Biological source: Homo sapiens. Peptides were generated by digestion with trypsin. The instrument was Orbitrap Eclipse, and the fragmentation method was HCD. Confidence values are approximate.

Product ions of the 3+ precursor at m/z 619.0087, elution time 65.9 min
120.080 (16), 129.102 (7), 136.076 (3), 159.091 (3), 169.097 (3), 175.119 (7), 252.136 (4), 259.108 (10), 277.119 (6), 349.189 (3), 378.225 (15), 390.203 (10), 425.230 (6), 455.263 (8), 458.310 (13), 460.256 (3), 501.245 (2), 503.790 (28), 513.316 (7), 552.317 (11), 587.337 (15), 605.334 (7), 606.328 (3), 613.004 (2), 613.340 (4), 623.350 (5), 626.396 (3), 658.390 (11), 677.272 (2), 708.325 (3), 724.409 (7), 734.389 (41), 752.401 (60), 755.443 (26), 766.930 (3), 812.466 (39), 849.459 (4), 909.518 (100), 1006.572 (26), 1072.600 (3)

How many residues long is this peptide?
17 residues in total.

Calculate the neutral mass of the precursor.
1854.004 Da, found by subtracting 1.00728 from the m/z and multiplying the difference by 3.

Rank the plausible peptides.
(+42.01)-SFLKSFPPPGPAEGLLR
Conf.: confident
Close rivals: -

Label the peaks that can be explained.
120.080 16 imm F
129.102 7 n/a
136.076 3 n/a
159.091 3 n/a
169.097 3 internal PA
175.119 7 y1
252.136 4 internal PPG
259.108 10 b2-H2O
277.119 6 b2
349.189 3 internal PPPG
378.225 15 y7²⁺
390.203 10 b3
425.230 6 b7²⁺
455.263 8 y9²⁺
458.310 13 y4
460.256 3 internal KSFP
501.245 2 n/a
503.790 28 y10²⁺
513.316 7 n/a
552.317 11 y11²⁺
587.337 15 n/a
605.334 7 b5
606.328 3 n/a
613.004 2 precursor-H2O³⁺
613.340 4 precursor-NH3³⁺
623.350 5 n/a
626.396 3 n/a
658.390 11 y6
677.272 2 n/a
708.325 3 n/a
724.409 7 y14-H2O²⁺
734.389 41 b6-H2O
752.401 60 b6
755.443 26 y7
766.930 3 n/a
812.466 39 y8
849.459 4 b7
909.518 100 y9
1006.572 26 y10
1072.600 3 n/a